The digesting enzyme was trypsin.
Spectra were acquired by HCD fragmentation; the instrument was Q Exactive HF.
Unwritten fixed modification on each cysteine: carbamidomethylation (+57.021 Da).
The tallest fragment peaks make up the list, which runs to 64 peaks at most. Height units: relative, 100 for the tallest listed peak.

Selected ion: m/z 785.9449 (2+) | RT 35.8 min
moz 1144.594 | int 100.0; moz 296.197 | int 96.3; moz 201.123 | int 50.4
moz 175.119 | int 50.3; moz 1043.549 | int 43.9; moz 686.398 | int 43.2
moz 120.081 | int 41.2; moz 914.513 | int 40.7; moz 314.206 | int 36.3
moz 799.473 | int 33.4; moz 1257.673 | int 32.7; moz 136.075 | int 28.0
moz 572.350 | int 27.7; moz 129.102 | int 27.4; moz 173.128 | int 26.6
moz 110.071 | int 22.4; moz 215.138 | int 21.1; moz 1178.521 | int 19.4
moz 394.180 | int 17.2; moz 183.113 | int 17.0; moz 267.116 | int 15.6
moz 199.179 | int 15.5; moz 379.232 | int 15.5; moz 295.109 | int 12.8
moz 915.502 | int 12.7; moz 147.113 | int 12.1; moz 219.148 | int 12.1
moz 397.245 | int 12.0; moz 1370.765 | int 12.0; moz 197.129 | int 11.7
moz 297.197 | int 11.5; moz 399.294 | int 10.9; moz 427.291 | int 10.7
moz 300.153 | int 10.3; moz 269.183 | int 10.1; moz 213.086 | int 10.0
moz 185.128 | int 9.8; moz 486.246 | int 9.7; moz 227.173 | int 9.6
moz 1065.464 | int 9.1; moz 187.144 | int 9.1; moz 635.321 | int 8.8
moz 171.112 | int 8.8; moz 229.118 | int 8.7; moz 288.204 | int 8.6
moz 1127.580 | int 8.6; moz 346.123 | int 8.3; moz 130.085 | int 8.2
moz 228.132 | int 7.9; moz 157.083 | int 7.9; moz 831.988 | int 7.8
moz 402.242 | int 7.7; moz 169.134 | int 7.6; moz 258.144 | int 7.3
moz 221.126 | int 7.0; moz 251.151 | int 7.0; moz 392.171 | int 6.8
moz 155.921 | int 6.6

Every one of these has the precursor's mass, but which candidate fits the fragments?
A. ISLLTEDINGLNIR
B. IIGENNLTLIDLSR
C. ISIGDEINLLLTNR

A, that is, ISLLTEDINGLNIR. Count the b and y ions that match: 14 for A, 2 for B and 5 for C.

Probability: 99%
Fragment ions:
* 171.112 = int(GL)
* 173.128 = a2
* 175.119 = y1
* 183.113 = b2-H2O
* 187.144 = int(LT-CO)
* 197.129 = int(LT-H2O)
* 199.179 = int(LL-CO)
* 201.123 = b2
* 215.138 = int(LT)
* 227.173 = int(LL)
* 228.132 = int(IN)
* 229.118 = int(DI)
* 288.204 = y2
* 296.197 = b3-H2O
* 314.206 = b3
* 346.123 = int(TED)
* 399.294 = a4
* 402.242 = y3
* 427.291 = b4
* 572.350 = y5
* 686.398 = y6
* 799.473 = y7
* 914.513 = y8
* 1043.549 = y9
* 1127.580 = y10-NH3
* 1144.594 = y10
* 1257.673 = y11
* 1370.765 = y12